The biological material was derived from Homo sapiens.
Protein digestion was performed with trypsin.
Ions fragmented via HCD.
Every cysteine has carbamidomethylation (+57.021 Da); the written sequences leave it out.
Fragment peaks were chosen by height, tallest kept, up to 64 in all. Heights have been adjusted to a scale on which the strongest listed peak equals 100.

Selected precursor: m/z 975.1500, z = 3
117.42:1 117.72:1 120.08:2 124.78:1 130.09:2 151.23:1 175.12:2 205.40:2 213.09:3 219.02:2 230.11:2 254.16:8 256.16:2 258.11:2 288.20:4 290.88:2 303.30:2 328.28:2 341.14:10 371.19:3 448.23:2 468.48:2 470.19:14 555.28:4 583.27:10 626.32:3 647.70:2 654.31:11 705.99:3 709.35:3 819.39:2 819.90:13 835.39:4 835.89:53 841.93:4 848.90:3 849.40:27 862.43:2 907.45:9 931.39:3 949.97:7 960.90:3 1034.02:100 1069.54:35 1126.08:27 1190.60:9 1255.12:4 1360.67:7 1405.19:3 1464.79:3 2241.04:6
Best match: TTPDQELAPASEPVWERPWSVEEIR at M+1
Chance of being right: 90%
Molecular formula: C130H196N34O43; Monoisotopic mass: 2921.4196 Da; Explained intensity: 62%; Species: Homo sapiens; Order not fixed by the main ion series: P3-Q5, P9-A10, S11-E12, P13-E23
Peak labels: 175.12 -> y1; 213.09 -> internal PD; 230.11 -> internal QE-CO; 254.16 -> internal RP; 258.11 -> internal QE; 288.20 -> y2; 341.14 -> internal PDQ; 371.19 -> internal QEL; 470.19 -> internal PDQE; 583.27 -> internal PDQEL; 654.31 -> internal PDQELA; 841.93 -> y13^2; 907.45 -> y23^3; 949.97 -> y15^2; 1034.02 -> y17^2; 1069.54 -> y18^2; 1126.08 -> y19^2; 1190.60 -> y20^2; 1360.67 -> y23^2